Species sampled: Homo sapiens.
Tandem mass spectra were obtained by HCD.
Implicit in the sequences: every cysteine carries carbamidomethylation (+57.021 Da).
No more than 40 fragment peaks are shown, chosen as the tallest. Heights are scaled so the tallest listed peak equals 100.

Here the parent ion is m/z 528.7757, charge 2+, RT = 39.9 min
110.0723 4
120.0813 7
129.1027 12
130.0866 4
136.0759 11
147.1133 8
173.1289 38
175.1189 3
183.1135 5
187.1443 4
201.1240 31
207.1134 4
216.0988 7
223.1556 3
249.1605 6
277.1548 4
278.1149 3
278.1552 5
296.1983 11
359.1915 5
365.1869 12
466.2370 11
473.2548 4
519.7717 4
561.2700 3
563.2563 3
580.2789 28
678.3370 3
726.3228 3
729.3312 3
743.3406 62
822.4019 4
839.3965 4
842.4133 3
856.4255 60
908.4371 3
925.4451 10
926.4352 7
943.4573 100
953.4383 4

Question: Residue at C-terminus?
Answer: Lysine, i.e. K.

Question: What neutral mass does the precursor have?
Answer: By the relation M = (m/z − 1.00728) × 2, M is 1055.537 Da.

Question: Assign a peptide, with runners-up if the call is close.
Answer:
1. ISLYNTSMK (high, 99%)

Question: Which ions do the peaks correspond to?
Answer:
* 147.1133 = y1
* 278.1552 = y2
* 365.1869 = y3
* 466.2370 = y4
* 580.2789 = y5
* 743.3406 = y6
* 856.4255 = y7
* 943.4573 = y8
* 201.1240 = b2
* 129.1027 = y1-H2O
* 130.0866 = y1-NH3
* 563.2563 = y5-NH3
* 839.3965 = y7-NH3
* 925.4451 = y8-H2O
* 926.4352 = y8-NH3
* 183.1135 = b2-H2O
* 296.1983 = b3-H2O
* 173.1289 = a2
* 519.7717 = p-H2O++
* 216.0988 = internal NT
* 249.1605 = internal LY-CO
* 277.1548 = internal LY
* 278.1149 = internal YN
* 136.0759 = imm Y

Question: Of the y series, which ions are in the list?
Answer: y1, y2, y3, y4, y5, y6, y7 and y8.

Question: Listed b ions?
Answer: b2.